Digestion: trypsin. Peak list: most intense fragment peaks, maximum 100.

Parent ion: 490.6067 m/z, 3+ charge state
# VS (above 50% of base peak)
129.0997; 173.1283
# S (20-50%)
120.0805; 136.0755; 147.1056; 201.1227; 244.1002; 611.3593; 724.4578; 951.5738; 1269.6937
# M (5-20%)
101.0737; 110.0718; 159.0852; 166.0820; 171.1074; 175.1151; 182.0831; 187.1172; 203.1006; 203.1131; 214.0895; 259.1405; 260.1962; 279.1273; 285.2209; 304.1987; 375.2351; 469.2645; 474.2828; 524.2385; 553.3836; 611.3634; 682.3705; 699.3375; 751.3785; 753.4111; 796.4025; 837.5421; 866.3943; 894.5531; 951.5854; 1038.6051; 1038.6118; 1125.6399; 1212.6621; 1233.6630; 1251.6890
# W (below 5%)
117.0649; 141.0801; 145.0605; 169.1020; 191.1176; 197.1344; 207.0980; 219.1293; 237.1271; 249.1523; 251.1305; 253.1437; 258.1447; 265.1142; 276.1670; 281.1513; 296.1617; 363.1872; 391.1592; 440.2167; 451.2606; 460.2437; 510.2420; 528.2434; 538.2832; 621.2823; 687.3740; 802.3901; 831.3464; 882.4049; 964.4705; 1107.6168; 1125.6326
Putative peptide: TVGSSSGGLIHVVTR
Chance of being right: 99%
Mass error: -1.0 ppm
Bond coverage: 9 of 14
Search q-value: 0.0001
Neutral mass: 1468.798 Da
Explained peaks:
m/z 276.17: y2
m/z 375.24: y3
m/z 611.36: y5
m/z 894.55: y8
m/z 951.57: y9
m/z 1038.61: y10
m/z 1125.64: y11
m/z 1212.66: y12
m/z 1269.69: y13
m/z 201.12: b2
m/z 258.14: b3
m/z 259.14: y2-17
m/z 1251.69: y13-18
m/z 173.13: a2
m/z 110.07: immonium H